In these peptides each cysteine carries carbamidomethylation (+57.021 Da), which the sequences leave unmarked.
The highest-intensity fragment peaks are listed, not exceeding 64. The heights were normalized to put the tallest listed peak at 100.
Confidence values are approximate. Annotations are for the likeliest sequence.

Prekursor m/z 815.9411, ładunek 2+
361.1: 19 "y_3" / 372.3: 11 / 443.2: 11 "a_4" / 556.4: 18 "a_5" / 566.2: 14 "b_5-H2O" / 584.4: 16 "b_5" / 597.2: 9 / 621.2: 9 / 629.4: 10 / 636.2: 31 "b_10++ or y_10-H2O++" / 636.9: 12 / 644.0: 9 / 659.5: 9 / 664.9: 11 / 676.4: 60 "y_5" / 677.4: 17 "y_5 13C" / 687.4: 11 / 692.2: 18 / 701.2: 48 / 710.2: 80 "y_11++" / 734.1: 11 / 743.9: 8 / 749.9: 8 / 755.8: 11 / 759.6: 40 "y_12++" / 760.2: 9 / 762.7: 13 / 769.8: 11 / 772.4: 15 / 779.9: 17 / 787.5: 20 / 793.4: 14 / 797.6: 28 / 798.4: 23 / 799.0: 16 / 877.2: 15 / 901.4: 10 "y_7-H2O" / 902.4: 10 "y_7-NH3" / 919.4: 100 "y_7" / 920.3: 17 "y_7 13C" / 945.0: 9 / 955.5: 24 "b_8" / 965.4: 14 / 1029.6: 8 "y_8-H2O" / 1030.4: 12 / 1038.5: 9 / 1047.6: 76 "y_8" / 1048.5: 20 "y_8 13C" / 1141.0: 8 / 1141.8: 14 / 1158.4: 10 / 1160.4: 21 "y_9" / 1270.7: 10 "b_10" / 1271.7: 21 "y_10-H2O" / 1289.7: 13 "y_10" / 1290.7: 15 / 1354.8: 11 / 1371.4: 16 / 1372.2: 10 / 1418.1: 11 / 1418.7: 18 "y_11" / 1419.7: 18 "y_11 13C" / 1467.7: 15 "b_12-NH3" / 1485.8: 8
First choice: IVEELKNEWETIK
Probability: 0.99
Modifications: none
Formula: C74H119N17O24
Theoretical neutral mass: 1629.8614 Da
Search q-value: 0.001
Protein match: Retrotransposon hot spot (RHS) protein, putative (3B10.235, Q584M5)
Position in protein: 485-497
Measured neutral mass: 1629.868 Da
Order taken from the database: N7-E8, W9-E10, T11-K13

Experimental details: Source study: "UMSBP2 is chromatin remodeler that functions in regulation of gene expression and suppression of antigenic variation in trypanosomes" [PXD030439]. The sample is from Trypanosoma brucei. Recorded for this sample: material: cell lysate; treatment: affinity pull-down with TbUMSBP2 bait; extract: high-salt eluate, SDS-PAGE gel band, tryptic digest. The digest was prepared with trypsin. Instrument and fragmentation method: LTQ Orbitrap, CID. Fragment tolerance: 0.5 m/z.